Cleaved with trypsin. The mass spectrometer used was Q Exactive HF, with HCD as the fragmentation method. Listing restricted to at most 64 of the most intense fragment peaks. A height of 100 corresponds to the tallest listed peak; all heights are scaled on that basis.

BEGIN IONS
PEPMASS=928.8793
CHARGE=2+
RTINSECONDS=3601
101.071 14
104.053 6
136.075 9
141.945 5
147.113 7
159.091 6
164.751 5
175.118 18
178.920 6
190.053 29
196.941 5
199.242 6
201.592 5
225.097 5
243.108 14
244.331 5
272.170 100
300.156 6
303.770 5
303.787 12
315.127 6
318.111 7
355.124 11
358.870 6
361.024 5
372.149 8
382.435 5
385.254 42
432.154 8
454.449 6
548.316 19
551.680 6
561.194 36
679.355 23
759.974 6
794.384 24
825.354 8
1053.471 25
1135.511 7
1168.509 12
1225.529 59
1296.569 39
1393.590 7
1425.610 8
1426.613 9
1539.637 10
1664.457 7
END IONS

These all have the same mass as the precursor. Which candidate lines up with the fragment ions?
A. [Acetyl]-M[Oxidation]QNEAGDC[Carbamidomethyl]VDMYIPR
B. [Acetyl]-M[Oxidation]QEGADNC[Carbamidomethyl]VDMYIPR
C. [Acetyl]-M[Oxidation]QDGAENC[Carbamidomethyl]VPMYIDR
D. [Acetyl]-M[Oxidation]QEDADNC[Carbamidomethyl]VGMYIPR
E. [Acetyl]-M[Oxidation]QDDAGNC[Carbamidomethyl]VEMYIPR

A

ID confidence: secure, 99%
Fragment matches: 272.170 y2 | 1225.529 y10 | 385.254 y3 | 1296.569 y11 | 561.194 b4 | 190.053 b1 | 794.384 y6 | 679.355 y5 | 548.316 y4 | 175.118 y1 | 101.071 immonium Q | 243.108 int QN | 1168.509 y9 | 1539.637 y13 | 136.075 immonium Y | 1426.613 y12 M+1 | 372.149 int QNE | 1425.610 y12 | 432.154 b3 | 825.354 y14-18^2 | 318.111 b2 | 315.127 int NEA | 104.053 immonium M